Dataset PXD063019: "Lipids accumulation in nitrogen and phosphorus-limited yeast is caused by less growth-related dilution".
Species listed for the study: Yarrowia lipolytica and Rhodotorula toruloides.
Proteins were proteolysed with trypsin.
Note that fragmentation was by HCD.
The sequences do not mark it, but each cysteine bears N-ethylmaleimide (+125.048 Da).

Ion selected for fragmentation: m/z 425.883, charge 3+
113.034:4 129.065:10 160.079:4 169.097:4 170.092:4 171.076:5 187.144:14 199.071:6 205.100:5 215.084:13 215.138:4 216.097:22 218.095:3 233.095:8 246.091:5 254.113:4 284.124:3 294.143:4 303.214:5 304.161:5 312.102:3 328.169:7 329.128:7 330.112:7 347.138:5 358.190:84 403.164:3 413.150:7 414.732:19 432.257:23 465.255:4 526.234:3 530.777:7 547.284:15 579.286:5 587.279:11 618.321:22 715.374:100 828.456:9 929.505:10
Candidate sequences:
* TNMTLPADERK [99%]
Mods: none
Molecular formula: C52H90N16O19S
Calculated monoisotopic mass: 1274.6289 Da
Matched intensity: 84%
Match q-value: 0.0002
Protein: Alpha/Beta hydrolase fold (FGENESH: predicted gene_15.184, A0A0K3CQQ8)
Position in protein: 88-98
Interpreted peaks: 715.374 (y6) | 358.190 (y6(2+)) | 432.257 (y3) | 618.321 (y5) | 216.097 (b2) | 414.732 (y7(2+)) | 547.284 (y4) | 187.144 (int TL-CO) | 215.084 (int MT-H2O) | 929.505 (y8) | 828.456 (y7) | 233.095 (int MT) | 330.112 (b3-NH3) | 329.128 (b3-H2O) | 530.777 (y9(2+)) | 199.071 (b2-NH3) | 579.286 (y10-NH3(2+)) | 347.138 (b3) | 246.091 (int NM) | 205.100 (int MT-CO) | 303.214 (y2) | 215.138 (int TL) | 465.255 (y8(2+)) | 169.097 (int PA) | 284.124 (int PAD) | 218.095 (int NM-CO)